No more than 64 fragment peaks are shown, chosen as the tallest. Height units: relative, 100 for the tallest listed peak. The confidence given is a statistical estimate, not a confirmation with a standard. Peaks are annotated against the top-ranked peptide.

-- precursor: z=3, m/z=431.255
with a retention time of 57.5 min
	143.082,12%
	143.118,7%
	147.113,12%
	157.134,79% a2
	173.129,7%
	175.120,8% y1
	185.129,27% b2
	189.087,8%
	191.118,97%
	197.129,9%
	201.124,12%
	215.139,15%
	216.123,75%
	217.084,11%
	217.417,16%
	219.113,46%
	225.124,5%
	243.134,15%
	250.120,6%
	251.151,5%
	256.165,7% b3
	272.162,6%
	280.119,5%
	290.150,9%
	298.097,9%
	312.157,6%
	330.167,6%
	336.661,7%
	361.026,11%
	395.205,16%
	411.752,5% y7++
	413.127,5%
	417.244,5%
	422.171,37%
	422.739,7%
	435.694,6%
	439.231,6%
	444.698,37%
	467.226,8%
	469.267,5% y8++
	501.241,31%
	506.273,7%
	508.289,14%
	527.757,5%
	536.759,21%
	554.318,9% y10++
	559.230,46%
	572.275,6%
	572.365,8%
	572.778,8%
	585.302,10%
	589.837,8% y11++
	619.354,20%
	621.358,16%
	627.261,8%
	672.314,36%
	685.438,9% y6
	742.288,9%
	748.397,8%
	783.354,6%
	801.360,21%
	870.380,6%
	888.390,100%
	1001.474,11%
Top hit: LAAVDHINAVIR
Confidence: very likely, 90%
Chemical formula: C57H98N18O16 | Explained intensity: 14% | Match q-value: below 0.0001 | Source protein: IQ motif containing GTPase activating protein 2 (IQGAP2, A0AAA9TLU6) | Residues: 308-319 | Order taken from the database: I7-I11

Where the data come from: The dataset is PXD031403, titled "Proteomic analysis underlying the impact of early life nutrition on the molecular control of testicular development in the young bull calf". The analysed material came from Bos taurus. Conditions of this sample: material: testes parenchyma. The protease used was trypsin. Note that the data were acquired on Q Exactive with HCD fragmentation.